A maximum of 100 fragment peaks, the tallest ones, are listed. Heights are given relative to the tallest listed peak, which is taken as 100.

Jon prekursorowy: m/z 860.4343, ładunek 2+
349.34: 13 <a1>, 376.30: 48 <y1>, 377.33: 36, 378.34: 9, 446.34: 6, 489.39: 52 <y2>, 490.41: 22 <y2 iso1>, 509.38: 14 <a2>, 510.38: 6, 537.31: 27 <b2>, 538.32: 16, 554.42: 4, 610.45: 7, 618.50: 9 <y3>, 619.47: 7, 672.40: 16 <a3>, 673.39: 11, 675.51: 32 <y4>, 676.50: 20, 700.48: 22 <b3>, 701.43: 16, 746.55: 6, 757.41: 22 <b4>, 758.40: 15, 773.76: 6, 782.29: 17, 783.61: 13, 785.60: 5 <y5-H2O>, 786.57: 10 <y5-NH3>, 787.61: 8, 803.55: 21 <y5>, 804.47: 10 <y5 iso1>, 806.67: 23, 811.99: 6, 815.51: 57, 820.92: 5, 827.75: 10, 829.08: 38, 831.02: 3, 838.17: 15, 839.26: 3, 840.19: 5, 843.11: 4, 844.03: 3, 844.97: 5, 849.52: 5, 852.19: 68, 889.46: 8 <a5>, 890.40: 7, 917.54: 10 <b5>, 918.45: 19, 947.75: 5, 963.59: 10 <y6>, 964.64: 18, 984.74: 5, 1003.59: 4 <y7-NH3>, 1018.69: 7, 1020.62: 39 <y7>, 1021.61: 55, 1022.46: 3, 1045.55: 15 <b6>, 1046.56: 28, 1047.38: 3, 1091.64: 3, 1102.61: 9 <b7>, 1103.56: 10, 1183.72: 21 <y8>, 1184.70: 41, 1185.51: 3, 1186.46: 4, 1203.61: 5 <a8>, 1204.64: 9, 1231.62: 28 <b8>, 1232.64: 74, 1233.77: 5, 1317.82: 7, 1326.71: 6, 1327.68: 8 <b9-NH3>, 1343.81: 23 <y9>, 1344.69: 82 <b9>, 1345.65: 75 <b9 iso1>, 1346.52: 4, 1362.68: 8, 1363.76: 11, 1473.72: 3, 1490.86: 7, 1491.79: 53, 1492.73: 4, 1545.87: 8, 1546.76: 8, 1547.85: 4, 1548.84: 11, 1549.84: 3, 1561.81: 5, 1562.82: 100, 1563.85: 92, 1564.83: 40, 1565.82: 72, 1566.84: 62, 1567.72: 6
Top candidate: (tmt)-FC(cam)YGC(cam)QGELK(tmt)
Assignment confidence: 0.99
Mods: a TMT 6/10/11-plex tag on the N-terminus, carbamidomethylation on C2, carbamidomethylation on C5 and a TMT 6/10/11-plex tag on K10
Calculated monoisotopic mass: 1718.8526 Da
Precursor error: +0.8 ppm
Matched intensity: 34%
Bond coverage: 9 of 9

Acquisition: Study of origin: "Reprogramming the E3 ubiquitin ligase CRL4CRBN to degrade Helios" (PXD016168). Sample organism: Homo sapiens. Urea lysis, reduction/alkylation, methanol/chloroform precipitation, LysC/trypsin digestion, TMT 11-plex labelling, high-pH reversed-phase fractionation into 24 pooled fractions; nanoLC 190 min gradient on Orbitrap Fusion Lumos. The sample: run type: fraction series; strain: Jurkat; material: cells; health: T-cell acute lymphoblastic leukemia cell line; time: 4 hours; tmt channels: vehicle (DMSO) x3, ALV1 1 µM, ALV2 1 µM; fraction: 19. For digestion, trypsin was used. MS instrument: Orbitrap Fusion Lumos | fragmentation: CID. Fragment m/z values are accurate only to about 0.5.